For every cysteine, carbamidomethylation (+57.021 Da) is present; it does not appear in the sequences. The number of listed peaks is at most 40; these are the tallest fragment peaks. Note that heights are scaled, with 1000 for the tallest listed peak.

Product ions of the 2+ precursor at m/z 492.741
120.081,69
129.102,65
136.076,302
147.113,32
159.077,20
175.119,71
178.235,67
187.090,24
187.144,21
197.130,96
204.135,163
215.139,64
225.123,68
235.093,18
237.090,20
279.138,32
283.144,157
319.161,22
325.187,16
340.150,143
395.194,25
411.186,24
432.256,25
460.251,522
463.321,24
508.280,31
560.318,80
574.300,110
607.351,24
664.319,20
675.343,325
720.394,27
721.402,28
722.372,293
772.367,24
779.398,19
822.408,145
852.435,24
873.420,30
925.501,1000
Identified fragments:
175.119,y1
460.251,y4
574.300,y5
225.123,b2
340.150,b3
411.186,b4
279.138,y5-NH3²⁺
197.130,a2
Peptide call: [Gln->pyro-Glu]-QLDANPSTR (confidence 99%)
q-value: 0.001
Stretches of unproven order: Q1-L2, P6-T8

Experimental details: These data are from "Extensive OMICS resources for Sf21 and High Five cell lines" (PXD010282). The study covers Spodoptera frugiperda and Trichoplusia ni. Experimental condition: strain: High Five; material: cells; extract: tryptic peptides, high pH reversed-phase prefractionated; method: MaxQuant Andromeda peak list, HCD FTMS. Proteins were subjected to digestion with trypsin. Fragment peaks have been charge-reduced to 1+ wherever their charge could be determined.